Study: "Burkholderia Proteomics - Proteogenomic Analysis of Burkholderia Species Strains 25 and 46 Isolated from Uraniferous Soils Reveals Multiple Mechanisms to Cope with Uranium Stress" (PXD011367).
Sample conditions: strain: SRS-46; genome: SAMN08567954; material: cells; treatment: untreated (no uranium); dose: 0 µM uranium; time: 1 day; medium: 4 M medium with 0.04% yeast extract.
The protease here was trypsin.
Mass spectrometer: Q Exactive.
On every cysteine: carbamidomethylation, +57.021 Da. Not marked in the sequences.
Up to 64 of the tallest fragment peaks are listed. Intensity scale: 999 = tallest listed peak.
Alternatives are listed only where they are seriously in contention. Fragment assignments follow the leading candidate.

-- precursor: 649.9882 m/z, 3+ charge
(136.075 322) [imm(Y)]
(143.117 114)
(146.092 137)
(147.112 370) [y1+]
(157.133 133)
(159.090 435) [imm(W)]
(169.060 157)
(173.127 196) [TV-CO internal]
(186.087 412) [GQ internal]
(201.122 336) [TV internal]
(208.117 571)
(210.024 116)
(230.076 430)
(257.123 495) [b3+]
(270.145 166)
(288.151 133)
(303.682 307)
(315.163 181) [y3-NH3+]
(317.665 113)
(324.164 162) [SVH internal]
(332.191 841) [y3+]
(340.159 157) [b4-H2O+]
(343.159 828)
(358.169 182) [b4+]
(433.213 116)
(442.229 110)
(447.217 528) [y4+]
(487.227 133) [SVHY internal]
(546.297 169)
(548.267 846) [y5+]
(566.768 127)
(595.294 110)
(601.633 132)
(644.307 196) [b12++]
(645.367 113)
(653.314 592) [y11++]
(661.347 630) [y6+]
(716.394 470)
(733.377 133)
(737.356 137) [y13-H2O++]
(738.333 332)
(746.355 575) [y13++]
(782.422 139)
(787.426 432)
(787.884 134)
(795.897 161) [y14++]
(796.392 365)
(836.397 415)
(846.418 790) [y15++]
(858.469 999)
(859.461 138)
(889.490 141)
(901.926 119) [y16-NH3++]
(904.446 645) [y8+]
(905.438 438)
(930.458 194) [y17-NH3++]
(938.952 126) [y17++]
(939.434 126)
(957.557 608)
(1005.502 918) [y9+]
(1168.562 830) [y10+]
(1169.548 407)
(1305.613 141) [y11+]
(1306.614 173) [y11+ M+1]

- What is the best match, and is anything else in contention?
  AGQTVSVHYTGWLTDGQK
Confidence: 0.99